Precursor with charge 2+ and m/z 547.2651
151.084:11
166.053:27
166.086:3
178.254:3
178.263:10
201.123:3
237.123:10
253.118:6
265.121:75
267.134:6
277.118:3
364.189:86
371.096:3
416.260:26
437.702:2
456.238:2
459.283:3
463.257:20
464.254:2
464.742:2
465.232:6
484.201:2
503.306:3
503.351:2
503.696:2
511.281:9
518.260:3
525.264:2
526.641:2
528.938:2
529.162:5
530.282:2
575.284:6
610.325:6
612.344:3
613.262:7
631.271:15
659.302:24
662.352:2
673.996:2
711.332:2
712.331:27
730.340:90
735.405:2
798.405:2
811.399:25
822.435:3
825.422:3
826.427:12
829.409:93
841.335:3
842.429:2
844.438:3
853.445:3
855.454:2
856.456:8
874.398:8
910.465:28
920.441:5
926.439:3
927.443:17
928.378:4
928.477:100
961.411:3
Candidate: EPEQFVVVM[Oxidation]
Probability correct: 99%
PTMs: oxidation on M9; Elemental formula: C49H76N10O16S; Calculated mass: 1092.5161 Da; Precursor mass error: -0.5 ppm; Bond coverage: 5 of 8; Protein: Protein diaphanous homolog 3 (DIAPH3, Q9NSV4); Neutral mass: 1092.516 Da; Order not fixed by the main ion series: E1-Q4
Assignments:
151.084:11 = unknown
166.053:27 = y1
166.086:3 = unknown
178.254:3 = unknown
178.263:10 = unknown
201.123:3 = y2-CH4SO
237.123:10 = unknown
253.118:6 = unknown
265.121:75 = y2
267.134:6 = unknown
277.118:3 = unknown
364.189:86 = y3
371.096:3 = unknown
416.260:26 = unknown
437.702:2 = unknown
456.238:2 = unknown
459.283:3 = unknown
463.257:20 = y4
464.254:2 = unknown
464.742:2 = unknown
465.232:6 = unknown
484.201:2 = b4
503.306:3 = unknown
503.351:2 = unknown
503.696:2 = unknown
511.281:9 = unknown
518.260:3 = unknown
525.264:2 = unknown
526.641:2 = unknown
528.938:2 = unknown
529.162:5 = unknown
530.282:2 = unknown
575.284:6 = unknown
610.325:6 = y5
612.344:3 = unknown
613.262:7 = b5-H2O
631.271:15 = b5
659.302:24 = unknown
662.352:2 = unknown
673.996:2 = unknown
711.332:2 = unknown
712.331:27 = b6-H2O
730.340:90 = b6
735.405:2 = unknown
798.405:2 = unknown
811.399:25 = b7-H2O
822.435:3 = unknown
825.422:3 = unknown
826.427:12 = unknown
829.409:93 = b7
841.335:3 = unknown
842.429:2 = unknown
844.438:3 = unknown
853.445:3 = unknown
855.454:2 = unknown
856.456:8 = unknown
874.398:8 = unknown
910.465:28 = b8-H2O
920.441:5 = unknown
926.439:3 = unknown
927.443:17 = unknown
928.378:4 = unknown
928.477:100 = b8
961.411:3 = unknown

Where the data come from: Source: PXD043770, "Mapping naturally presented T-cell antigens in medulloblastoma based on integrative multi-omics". The sample was taken from Homo sapiens. Conditions of this sample: material: brain tumor tissue; clinical group: medulloblastoma; extract: HLA class I immunoprecipitation (W6/32). Enzyme: none (no digestion step). Fragmentation by CID; spectra measured on Orbitrap Fusion Lumos.